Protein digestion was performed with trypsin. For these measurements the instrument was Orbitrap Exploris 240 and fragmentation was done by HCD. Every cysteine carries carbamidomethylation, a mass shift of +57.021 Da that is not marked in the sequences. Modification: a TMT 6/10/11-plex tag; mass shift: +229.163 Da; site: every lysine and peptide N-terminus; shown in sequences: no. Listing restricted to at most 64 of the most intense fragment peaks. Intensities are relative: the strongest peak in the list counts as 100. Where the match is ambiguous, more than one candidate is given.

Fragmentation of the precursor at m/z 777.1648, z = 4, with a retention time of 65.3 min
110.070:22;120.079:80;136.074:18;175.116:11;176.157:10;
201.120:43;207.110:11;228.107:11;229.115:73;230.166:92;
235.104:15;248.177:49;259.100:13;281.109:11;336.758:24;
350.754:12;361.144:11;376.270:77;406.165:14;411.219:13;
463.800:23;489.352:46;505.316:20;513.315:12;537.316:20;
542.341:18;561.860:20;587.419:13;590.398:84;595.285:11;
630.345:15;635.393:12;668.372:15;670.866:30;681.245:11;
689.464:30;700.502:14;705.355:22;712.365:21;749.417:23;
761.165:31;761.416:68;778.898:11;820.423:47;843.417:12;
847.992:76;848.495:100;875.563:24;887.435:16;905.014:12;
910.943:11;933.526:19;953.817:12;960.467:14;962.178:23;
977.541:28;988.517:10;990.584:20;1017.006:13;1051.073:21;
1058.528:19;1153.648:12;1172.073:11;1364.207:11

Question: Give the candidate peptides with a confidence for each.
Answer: KIPEM(ox)LFSETDGEEKYEK (0.99)

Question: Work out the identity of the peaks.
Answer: 120.08 [Imm-F]; 136.07 [Imm-Y]; 230.17 [whole tag]; 350.75 [b(2)++]; 376.27 [y(1)+]; 463.80 [b(4)++]; 513.32 [y(4)++]; 537.32 [b(5)++]; 587.42 [b(1)+]; 668.37 [y(3)+]; 670.87 [y(7)++]; 700.50 [b(2)+]; 761.17 [precursor-CH4SO++++]; 761.42 [precursor-CH4SO++++ isotope]; 778.90 [y(9)++]; 843.42 [y(10)++]; 960.47 [y(12)++]; 1017.01 [y(13)++]